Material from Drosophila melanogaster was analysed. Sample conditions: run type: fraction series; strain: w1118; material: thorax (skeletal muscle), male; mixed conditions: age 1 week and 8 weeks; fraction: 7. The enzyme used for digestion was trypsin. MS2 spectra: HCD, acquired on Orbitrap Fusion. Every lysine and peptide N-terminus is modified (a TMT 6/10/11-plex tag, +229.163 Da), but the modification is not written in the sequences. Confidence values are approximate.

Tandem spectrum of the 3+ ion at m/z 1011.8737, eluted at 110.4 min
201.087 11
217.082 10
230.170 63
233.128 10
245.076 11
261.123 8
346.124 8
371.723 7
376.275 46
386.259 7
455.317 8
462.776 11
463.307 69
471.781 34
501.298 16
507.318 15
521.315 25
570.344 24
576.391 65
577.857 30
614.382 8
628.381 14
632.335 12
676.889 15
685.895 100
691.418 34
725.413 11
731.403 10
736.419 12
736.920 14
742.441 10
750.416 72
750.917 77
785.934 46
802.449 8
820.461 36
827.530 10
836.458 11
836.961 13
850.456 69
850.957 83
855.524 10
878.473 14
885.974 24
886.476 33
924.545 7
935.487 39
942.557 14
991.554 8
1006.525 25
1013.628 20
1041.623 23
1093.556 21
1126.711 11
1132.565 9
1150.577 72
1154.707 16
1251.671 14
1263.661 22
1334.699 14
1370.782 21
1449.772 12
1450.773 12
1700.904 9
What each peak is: int. EA 201.087 | int. TD 217.082 | cleaved tag 230.170 | int. DE 245.076 | int. TDE 346.124 | b4^2 371.723 | y1 376.275 | b6-H2O^2 462.776 | y2 463.307 | b6^2 471.781 | b2 501.298 | b7^2 521.315 | y3 576.391 | b8^2 577.857 | b3 614.382 | b9^2 628.381 | y10^2 632.335 | b10-H2O^2 676.889 | b10^2 685.895 | y4 691.418 | b4-NH3 725.413 | b4 742.441 | b11^2 750.416 | b11^2 M+1 750.917 | b12^2 785.934 | y5-H2O 802.449 | y5 820.461 | a5 827.530 | b13^2 850.456 | b13^2 M+1 850.957 | b5 855.524 | b14^2 885.974 | b14^2 M+1 886.476 | b6-H2O 924.545 | y6 935.487 | b6 942.557 | y7 1006.525 | a7 1013.628 | b7 1041.623 | y8 1093.556 | a8 1126.711 | y9-H2O 1132.565 | y9 1150.577 | b8 1154.707 | y10 1263.661 | y11 1334.699 | b10 1370.782
Possible sequences: {"RDIQLSVLTDEAEALGSADEDLSK": "99%"}
Share of listed intensity explained: 87%
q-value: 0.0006
From protein: 1-phosphatidylinositol 4,5-bisphosphate phosphodiesterase classes I and II (Plc21C, P25455)
Position in protein: 882-905
Organism: Drosophila melanogaster
Precursor neutral mass: 3032.599 Da
Residues the ladder does not order: R1-D2